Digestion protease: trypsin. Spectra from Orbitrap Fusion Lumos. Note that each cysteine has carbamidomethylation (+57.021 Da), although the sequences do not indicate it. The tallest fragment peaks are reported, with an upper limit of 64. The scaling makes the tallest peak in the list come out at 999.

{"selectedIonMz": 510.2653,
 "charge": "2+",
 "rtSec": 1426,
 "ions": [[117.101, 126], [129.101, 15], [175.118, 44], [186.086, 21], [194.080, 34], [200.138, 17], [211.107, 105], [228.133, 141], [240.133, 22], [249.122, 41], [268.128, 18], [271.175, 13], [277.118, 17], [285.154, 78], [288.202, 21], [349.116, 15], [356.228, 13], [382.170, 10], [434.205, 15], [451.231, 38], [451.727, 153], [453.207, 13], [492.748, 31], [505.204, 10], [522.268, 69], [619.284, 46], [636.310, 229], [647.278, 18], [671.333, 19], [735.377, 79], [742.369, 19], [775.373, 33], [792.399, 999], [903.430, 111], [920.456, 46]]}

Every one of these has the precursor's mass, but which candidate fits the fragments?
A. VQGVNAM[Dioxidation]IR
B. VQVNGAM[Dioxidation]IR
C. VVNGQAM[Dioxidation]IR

A, sequence VQGVNAM[Dioxidation]IR.

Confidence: fairly high
Labelled peaks:
| m/z | ion |
|---|---|
| 175.118 | y1 |
| 186.086 | internal QG |
| 200.138 | a2 |
| 211.107 | b2-17 |
| 228.133 | b2 |
| 268.128 | b3-17 |
| 271.175 | y2-17 |
| 277.118 | internal M[Dioxidation]I |
| 285.154 | b3 |
| 288.202 | y2 |
| 349.116 | internal NAM[Dioxidation] |
| 434.205 | y3-17 |
| 451.231 | y3 |
| 522.268 | y4 |
| 619.284 | y5-17 |
| 636.310 | y5 |
| 735.377 | y6 |
| 775.373 | y7-17 |
| 792.399 | y7 |
| 903.430 | y8-17 |
| 920.456 | y8 |